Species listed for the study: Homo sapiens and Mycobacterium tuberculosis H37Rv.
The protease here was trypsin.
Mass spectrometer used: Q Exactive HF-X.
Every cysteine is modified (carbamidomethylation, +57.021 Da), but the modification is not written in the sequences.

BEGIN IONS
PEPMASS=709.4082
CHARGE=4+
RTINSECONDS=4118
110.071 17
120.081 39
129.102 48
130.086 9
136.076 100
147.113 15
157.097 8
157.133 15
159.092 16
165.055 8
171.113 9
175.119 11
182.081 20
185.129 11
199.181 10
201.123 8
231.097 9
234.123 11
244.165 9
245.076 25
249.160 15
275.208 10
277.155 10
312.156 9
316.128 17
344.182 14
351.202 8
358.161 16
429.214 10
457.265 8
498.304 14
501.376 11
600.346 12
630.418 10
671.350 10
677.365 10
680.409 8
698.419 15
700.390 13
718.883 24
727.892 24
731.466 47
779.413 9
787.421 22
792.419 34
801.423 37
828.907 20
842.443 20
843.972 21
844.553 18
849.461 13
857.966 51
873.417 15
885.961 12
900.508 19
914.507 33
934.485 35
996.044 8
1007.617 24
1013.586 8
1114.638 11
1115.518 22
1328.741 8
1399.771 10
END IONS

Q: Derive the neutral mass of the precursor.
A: Applying (m/z − 1.00728) × 4 yields 2833.604 Da.

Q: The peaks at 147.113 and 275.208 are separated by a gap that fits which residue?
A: Gap: 128.095 | Match: lysine (K) | Residue mass: 128.095

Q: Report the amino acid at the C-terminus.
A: Lysine (K).

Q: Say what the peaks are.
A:
147.113,y1 +K
275.208,y2 +K
501.376,y4 +LL
630.418,y5 +E
731.466,y6 +T
844.553,y7 +I
1007.617,y8 +Y
498.304,b4
698.419,b6 +LS
677.365,b11++
727.892,b12++ +T
801.423,b13++ +F
857.966,b14++ +L
914.507,b15++ +I
996.044,b16++ +Y
129.102,y1-H2O
130.086,y1-NH3
680.409,b6-H2O
718.883,b12-H2O++
792.419,b13-H2O++
849.461,b14-NH3++
201.123,int(LS)
231.097,int(TE)
249.160,int(IY-CO)
277.155,int(IY)
344.182,int(ITE)
457.265,int(ITEL)
110.071,imm H
120.081,imm F
136.076,imm Y

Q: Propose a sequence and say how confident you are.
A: RLIDLSIQNYHTFLIYITELLKK (confidence 99%)
Probable co-eluting peptide: VGLSGMAIADVTLLSGFHALR [z=3] - b2 157.097, y1 175.119, y6 700.390, y7 787.421, y8 900.508, y9 1013.586, y10 1114.638, y12 1328.741, y13 1399.771